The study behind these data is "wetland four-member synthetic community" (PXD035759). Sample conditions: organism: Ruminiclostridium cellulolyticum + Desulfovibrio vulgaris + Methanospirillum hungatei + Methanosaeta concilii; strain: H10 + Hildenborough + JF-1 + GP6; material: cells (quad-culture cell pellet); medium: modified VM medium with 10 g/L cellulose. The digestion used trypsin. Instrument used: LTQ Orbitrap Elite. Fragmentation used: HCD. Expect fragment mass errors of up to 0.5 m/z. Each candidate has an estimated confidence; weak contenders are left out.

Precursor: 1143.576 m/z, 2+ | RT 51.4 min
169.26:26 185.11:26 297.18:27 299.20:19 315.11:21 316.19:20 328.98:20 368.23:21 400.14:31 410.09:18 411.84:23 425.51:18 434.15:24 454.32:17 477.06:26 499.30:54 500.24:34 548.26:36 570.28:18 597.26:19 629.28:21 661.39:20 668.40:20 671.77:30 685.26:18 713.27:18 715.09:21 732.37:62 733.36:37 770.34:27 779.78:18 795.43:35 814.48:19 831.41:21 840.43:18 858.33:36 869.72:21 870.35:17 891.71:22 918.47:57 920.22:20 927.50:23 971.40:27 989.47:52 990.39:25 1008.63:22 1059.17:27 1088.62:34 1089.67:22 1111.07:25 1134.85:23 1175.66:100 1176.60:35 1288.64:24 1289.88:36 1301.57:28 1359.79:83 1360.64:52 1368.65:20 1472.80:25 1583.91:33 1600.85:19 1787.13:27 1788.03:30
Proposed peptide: LANEAGEQ[Deamidated]IALSVASVALNDDGK (confidence 0.75); else LAN[Deamidated]EAGEQIALSVASVALNDDGK (confidence 0.10)
Organism: Ruminiclostridium cellulolyticum
Peak annotations (top candidate): 434.15 [y_4], 548.26 [y_5], 661.39 [y_6], 732.37 [y_7], 831.41 [y_8], 918.47 [y_9], 989.47 [y_10], 1088.62 [y_11], 1175.66 [y_12], 1288.64 [y_13], 1359.79 [y_14], 1472.80 [y_15], 185.11 [b_2], 299.20 [b_3], 499.30 [b_5], 685.26 [b_7], 927.50 [b_9], 1368.65 [b_14], 668.40 [b_7-NH3], 814.48 [b_8 or y_8-NH3], 1134.85 [parent-H2O++], 733.36 [y_7 M+1], 990.39 [y_10 M+1], 1089.67 [y_11 M+1], 1176.60 [y_12 M+1], 1360.64 [y_14 M+1]